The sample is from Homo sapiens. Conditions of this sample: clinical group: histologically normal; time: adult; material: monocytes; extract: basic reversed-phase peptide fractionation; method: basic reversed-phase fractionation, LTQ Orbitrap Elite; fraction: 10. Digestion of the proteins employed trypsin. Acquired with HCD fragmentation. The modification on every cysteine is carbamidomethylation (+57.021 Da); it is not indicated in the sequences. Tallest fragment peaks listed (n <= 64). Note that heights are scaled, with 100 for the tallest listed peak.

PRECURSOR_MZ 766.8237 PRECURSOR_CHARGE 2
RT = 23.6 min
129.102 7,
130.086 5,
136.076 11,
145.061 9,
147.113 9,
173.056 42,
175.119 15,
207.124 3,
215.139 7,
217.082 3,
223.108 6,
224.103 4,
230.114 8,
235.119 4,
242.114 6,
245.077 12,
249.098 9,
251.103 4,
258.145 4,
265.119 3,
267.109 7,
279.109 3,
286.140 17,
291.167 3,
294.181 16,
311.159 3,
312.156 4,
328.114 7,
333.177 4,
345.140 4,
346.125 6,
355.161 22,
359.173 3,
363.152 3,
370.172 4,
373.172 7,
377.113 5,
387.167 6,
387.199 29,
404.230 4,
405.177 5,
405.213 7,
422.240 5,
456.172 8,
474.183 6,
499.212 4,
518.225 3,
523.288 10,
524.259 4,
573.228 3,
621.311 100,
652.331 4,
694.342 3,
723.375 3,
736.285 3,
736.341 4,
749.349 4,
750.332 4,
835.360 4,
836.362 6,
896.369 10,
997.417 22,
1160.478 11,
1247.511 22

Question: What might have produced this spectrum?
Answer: [+43.0058]-EISYTCDPHPDR
Match confidence: 0.99

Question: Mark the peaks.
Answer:
- 175.119: y1 +R
- 387.199: y3 +PD
- 524.259: y4 +H
- 621.311: y5 +P
- 736.341: y6 +D
- 896.369: y7 +C
- 997.417: y8 +T
- 499.212: y8^2
- 1160.478: y9 +Y
- 1247.511: y10 +S
- 173.056: b1 +[+43.0058]-E
- 286.140: b2 +I
- 373.172: b3 +S
- 370.172: y3-17
- 355.161: b3-18
- 518.225: b4-18
- 145.061: a1
- 258.145: a2
- 207.124: int. PH-28
- 223.108: int. SY-28
- 235.119: int. PH
- 251.103: int. SY
- 265.119: int. YT
- 377.113: int. TCD
- 136.076: imm(Y)

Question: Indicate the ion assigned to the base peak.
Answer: m/z 621.311 is due to y5, that is, the last 5 residues (PHPDR), charge 1+.

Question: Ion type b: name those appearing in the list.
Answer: b1, b2 and b3.

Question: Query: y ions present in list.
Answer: y1, y3, y4, y5, y6, y7, y8, y9 and y10.

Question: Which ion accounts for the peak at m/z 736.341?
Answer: The identity of the m/z 736.341 peak is y6: the last 6 residues (DPHPDR), charge 1+.